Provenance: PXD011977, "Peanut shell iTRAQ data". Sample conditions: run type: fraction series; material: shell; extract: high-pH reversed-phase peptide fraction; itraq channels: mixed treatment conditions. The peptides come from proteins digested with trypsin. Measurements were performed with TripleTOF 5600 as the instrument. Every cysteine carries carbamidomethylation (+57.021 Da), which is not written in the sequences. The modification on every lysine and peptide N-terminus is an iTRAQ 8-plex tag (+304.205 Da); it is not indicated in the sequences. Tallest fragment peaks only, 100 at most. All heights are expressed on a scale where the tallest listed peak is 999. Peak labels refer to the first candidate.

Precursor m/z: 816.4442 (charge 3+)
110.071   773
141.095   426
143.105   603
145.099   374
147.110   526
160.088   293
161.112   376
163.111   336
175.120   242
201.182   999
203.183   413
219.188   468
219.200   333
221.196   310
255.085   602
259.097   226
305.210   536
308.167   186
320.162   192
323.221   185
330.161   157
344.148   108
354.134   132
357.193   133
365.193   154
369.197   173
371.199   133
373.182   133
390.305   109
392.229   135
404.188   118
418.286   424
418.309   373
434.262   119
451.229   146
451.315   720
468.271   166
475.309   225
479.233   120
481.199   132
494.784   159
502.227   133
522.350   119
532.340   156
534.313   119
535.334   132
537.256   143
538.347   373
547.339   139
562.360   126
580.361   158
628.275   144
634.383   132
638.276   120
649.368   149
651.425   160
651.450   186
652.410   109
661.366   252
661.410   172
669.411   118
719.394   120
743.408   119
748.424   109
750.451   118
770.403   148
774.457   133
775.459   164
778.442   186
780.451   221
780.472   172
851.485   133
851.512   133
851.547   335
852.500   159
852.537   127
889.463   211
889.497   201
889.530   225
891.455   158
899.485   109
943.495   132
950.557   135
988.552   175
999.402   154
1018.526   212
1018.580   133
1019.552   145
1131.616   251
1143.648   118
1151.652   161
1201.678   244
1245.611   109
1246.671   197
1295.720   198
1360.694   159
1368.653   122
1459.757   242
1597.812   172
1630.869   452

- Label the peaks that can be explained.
  y1 +K: 451.315
y2 +S: 538.347
y3 +L: 651.425
y4 +E: 780.472
y5 +A: 851.512
y6 +H: 988.552
y6 2+: 494.784
y8 +NV: 1201.678
b2 +LG: 475.309
b3 +G: 532.340
b4 +E: 661.366
b5 +I: 774.457
b6 +D: 889.497
b7 +E: 1018.526
b8 +L: 1131.616
b9 +N(+0.98): 1246.671
b10 +N: 1360.694
b11 +V: 1459.757
a1: 390.305
int ELS: 330.161
int HAEL: 451.229
Imm-H: 110.071
intact tag: 305.210

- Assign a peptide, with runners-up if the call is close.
  LGGEIDELN(+0.98)NVHAELSK (good, 85%) / LGGEIDELNN(+0.98)VHAELSK (speculative, 10%)
The fragments leave the site open.

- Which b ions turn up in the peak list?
  b2, b3, b4, b5, b6, b7, b8, b9, b10 and b11.

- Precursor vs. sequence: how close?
  m/z (calc) = 816.4461; error = -2.3 ppm.